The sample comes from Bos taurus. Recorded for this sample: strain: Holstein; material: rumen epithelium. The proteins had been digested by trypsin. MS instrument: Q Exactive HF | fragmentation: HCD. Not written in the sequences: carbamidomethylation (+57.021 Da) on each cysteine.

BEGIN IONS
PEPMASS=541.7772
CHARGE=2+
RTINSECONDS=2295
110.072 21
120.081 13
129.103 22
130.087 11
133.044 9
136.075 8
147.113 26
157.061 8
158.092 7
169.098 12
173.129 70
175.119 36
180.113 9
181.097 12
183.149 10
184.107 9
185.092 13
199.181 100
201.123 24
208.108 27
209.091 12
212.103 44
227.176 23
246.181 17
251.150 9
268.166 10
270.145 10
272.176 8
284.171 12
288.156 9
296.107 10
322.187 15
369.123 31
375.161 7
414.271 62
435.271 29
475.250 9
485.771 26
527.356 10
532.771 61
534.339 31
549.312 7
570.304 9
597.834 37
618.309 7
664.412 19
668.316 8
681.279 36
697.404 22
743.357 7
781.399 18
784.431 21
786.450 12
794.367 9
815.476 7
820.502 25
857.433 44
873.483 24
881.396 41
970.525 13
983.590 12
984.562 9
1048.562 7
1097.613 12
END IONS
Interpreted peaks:
175.119: y1
322.187: y2
435.271: y3
534.339: y4
697.404: y5
857.433: y6
158.092: y1-NH3
208.108: b2-H2O
209.091: b2-NH3
369.123: b3-NH3
743.357: b6-H2O
532.771: p-H2O²⁺
120.081: imm(F)
133.044: imm(C(cam))
136.075: imm(Y)
Leading candidate: QPCYVLFR (99%)
Modifications: only the fixed ones
Chemical formula: C50H75N13O12S
Bond coverage: 6 of 7
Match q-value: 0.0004
Protein: Twinfilin-1 (TWF1, Q56JV6)
Precursor neutral mass: 1081.540 Da
Order taken from the database: Q1-P2
Likely co-fragmented peptide: SISISMAGCR, charge 2, m/z 541.26; its peaks: b2 201.123, b3 288.156, y6 681.279, y7 794.367, y8 881.396